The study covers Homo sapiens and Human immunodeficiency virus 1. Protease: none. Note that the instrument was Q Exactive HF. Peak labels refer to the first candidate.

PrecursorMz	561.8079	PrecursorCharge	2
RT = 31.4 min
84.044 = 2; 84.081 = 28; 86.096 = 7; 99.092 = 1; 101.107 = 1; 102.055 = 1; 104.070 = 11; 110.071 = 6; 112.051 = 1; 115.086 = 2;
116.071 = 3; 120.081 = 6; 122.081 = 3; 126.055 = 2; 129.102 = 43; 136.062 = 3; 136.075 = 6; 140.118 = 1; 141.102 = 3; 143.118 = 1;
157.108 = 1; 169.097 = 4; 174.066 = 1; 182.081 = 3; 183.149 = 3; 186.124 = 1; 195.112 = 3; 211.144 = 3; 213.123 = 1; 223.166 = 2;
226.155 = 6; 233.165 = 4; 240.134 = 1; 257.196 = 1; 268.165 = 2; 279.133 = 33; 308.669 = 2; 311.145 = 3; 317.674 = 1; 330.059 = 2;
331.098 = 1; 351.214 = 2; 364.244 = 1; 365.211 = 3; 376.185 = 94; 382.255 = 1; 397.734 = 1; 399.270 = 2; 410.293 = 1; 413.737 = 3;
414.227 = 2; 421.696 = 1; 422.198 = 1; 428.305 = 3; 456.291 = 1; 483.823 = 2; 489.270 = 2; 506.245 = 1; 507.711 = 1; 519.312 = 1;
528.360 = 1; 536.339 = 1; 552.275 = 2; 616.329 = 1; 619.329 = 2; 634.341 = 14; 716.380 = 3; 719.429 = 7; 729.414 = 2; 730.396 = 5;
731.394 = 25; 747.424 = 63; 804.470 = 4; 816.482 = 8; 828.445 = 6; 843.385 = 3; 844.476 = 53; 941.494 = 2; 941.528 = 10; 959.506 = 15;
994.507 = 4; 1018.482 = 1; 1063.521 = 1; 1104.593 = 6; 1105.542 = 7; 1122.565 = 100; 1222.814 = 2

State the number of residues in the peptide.
It contains 9 residues.

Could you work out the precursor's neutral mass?
1121.601 Da, obtained as 2 × (m/z − 1.00728).

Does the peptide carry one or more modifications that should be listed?
No, nothing to report.

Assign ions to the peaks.
84.08: imm K-NH3
86.10: imm L/I
101.11: a1
110.07: imm H
136.08: imm Y
182.08: y1
183.15: internal-LP-CO
195.11: internal-PP
211.14: internal-LP
226.16: b2
279.13: y2
308.67: b5-H2O^2
317.67: b5^2
364.24: b3-H2O
365.21: b6-H2O^2
376.19: y3
382.26: b3
413.74: b7-H2O^2
414.23: b7-NH3^2
489.27: y4
506.25: internal-PRHD
519.31: b4
616.33: b5-H2O
619.33: internal-PRHDL
634.34: b5
716.38: internal-PRHDLP
719.43: a6
729.41: b6-H2O
730.40: b6-NH3
747.42: b6
816.48: a7
844.48: b7
941.53: b8
994.51: y8

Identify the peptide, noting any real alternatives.
KPRHDLPPY - 99%